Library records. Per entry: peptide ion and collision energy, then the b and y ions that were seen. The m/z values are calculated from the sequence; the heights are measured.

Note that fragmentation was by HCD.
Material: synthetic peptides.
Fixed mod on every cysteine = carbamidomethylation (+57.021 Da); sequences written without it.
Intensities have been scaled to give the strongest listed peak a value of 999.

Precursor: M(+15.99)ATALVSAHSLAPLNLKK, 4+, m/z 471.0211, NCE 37
mass=147.11;height=370 = y1
mass=219.08;height=819 = b2
mass=275.21;height=599 = y2
mass=320.13;height=180 = b3
mass=356.74;height=340 = y6²⁺
mass=374.23;height=30 = y10³⁺
mass=388.29;height=310 = y3
mass=391.16;height=110 = b4
mass=449.73;height=40 = b9²⁺
mass=493.24;height=140 = b10²⁺
mass=502.33;height=999 = y4
mass=504.25;height=110 = b5
mass=560.85;height=240 = y10²⁺
mass=585.30;height=80 = b12²⁺
mass=615.42;height=350 = y5
mass=639.88;height=200 = y12²⁺
mass=689.41;height=220 = y13²⁺
mass=712.47;height=709 = y6
mass=781.47;height=30 = y15²⁺
mass=783.51;height=320 = y7
mass=896.59;height=180 = y8
mass=983.62;height=410 = y9
mass=1120.68;height=40 = y10

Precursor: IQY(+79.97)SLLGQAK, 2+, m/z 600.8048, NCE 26
mass=147.11;height=50 = y1
mass=218.15;height=90 = y2
mass=242.15;height=440 = b2
mass=346.21;height=30 = y3
mass=403.23;height=350 = y4
mass=485.18;height=140 = b3
mass=516.31;height=170 = y5
mass=544.26;height=599 = y9²⁺
mass=572.21;height=50 = b4
mass=629.40;height=80 = y6
mass=685.30;height=70 = b5
mass=716.43;height=210 = y7
mass=798.38;height=60 = b6
mass=855.40;height=10 = b7
mass=959.46;height=999 = y8
mass=983.46;height=20 = b8
mass=1054.50;height=20 = b9
mass=1087.52;height=80 = y9

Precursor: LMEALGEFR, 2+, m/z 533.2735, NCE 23
mass=175.12;height=10 = y1
mass=245.13;height=450 = b2
mass=311.17;height=10 = y5²⁺
mass=322.19;height=80 = y2
mass=374.17;height=150 = b3
mass=411.21;height=40 = y7²⁺
mass=445.21;height=190 = b4
mass=451.23;height=40 = y3
mass=476.73;height=110 = y8²⁺
mass=508.25;height=569 = y4
mass=558.30;height=120 = b5
mass=615.32;height=20 = b6
mass=621.34;height=290 = y5
mass=692.37;height=340 = y6
mass=821.42;height=999 = y7
mass=952.46;height=110 = y8